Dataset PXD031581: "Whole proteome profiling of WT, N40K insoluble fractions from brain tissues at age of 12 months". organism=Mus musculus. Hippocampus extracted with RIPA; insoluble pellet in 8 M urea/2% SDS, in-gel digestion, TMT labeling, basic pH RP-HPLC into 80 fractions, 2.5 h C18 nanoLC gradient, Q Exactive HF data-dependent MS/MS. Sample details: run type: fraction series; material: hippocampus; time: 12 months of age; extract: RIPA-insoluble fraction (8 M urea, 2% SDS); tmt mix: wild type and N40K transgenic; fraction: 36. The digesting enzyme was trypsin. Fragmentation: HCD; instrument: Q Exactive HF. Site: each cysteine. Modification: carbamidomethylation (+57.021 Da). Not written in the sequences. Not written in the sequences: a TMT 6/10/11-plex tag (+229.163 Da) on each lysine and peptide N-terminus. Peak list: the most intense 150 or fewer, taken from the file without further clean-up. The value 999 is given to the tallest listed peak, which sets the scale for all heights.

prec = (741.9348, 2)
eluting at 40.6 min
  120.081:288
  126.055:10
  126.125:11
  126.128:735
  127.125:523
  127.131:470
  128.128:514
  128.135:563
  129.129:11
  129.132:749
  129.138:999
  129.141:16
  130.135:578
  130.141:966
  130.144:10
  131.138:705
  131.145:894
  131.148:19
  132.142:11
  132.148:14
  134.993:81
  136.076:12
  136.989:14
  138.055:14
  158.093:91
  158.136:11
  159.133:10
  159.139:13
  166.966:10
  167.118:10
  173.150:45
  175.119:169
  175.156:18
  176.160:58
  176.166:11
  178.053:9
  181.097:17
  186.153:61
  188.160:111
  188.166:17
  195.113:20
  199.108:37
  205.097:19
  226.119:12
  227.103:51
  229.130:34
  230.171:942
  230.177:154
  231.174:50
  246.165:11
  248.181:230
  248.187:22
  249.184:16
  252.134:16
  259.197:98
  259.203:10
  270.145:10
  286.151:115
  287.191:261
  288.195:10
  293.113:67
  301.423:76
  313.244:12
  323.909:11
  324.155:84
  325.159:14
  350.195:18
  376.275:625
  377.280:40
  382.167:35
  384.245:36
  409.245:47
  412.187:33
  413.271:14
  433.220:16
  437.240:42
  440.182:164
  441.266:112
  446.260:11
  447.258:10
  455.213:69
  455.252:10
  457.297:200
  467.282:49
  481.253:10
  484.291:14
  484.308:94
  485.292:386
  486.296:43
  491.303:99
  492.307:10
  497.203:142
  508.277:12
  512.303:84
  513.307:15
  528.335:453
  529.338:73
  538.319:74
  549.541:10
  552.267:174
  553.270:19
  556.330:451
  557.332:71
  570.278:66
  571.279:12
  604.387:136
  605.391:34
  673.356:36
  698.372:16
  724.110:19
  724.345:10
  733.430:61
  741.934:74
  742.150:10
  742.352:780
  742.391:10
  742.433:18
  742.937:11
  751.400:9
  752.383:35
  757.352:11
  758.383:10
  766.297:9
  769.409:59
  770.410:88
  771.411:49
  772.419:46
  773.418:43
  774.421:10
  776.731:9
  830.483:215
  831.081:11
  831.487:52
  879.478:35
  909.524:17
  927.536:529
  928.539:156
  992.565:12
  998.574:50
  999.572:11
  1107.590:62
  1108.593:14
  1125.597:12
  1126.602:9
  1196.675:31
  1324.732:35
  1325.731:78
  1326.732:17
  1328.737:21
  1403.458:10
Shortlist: {"GPTAPPELDK": "99%"}
PTMs: only the fixed ones
Elemental formula: C61[13C]8H113N13[15N]2O20
Calculated mass: 1481.8495 Da
Precursor mass error: +3.7 ppm
Share of listed intensity explained: 76%
Bonds covered: 9 of 9
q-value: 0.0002
Taxon: Mus musculus
Order taken from the database: none
Peak assignments:
129.14 → tag reporter
130.14 → tag reporter
230.17 → cleaved tag
131.15 → tag reporter
129.13 → tag reporter
126.13 → tag reporter
131.14 → tag reporter
376.28 → y1
130.14 → tag reporter
128.14 → tag reporter
927.54 → y6
127.13 → tag reporter
128.13 → tag reporter
127.13 → tag reporter
528.34 → a4
556.33 → b4
485.29 → b3
287.19 → b1
830.48 → y5
457.30 → a3
552.27 → internal-PPELD
928.54 → y6 isotope
604.39 → y3
491.30 → y2
259.20 → a1
324.16 → internal-PPE
538.32 → b4-H2O
741.93 → precursor++
529.34 → a4 isotope
557.33 → b4 isotope
455.21 → internal-PELD
1107.59 → b9
733.43 → y4
831.49 → y5 isotope
227.10 → internal-PE
231.17 → cleaved tag isotope
998.57 → y7
467.28 → b3-H2O
486.30 → b3 isotope
437.24 → internal-PPEL
377.28 → y1 isotope
199.11 → internal-PT
384.25 → b2
879.48 → b7
605.39 → y3 isotope
1196.68 → y9
195.11 → internal-PP
553.27 → internal-PPELD isotope
131.15 → tag reporter
909.52 → y6-H2O
181.10 → internal-PT-H2O
252.13 → internal-PTA-H2O
129.14 → tag reporter
325.16 → internal-PPE isotope
132.15 → tag reporter isotope
1108.59 → b9 isotope
992.57 → b8
132.14 → tag reporter isotope
126.13 → tag reporter
129.13 → tag reporter
999.57 → y7 isotope
167.12 → internal-PP-CO
270.15 → internal-PTA
492.31 → y2 isotope
130.14 → tag reporter
288.20 → b1 isotope